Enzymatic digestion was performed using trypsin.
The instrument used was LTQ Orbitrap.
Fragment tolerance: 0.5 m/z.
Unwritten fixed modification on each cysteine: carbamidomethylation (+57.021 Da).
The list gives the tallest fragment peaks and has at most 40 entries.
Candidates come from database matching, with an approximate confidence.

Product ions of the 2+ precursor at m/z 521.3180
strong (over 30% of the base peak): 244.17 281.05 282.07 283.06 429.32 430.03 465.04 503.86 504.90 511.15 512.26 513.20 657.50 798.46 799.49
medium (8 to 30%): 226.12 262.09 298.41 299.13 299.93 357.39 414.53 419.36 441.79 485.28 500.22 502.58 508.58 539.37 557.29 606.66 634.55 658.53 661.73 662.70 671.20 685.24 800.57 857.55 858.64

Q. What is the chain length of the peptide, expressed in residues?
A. Its length is 10 residues.

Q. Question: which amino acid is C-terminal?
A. Lysine, written K.

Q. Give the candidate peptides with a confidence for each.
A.
- LASLGDKIPK	99%

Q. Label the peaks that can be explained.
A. 226.12: y2-18; 244.17: y2 or a3; 357.39: y3 or a4; 429.32: y8^2; 465.04: y9^2; 485.28: y4; 512.26: prec-18^2; 539.37: b6-18; 557.29: b6; 657.50: y6; 658.53: y6+i; 685.24: b7; 798.46: b8; 799.49: b8+i; 857.55: y8; 858.64: y8+i

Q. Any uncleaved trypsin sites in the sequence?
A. 1 left uncut: after K7.

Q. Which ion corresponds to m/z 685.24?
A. m/z 685.24: b7, the first 7 residues (LASLGDK), charge 1+.

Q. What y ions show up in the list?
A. y4, y6, y8 and y9.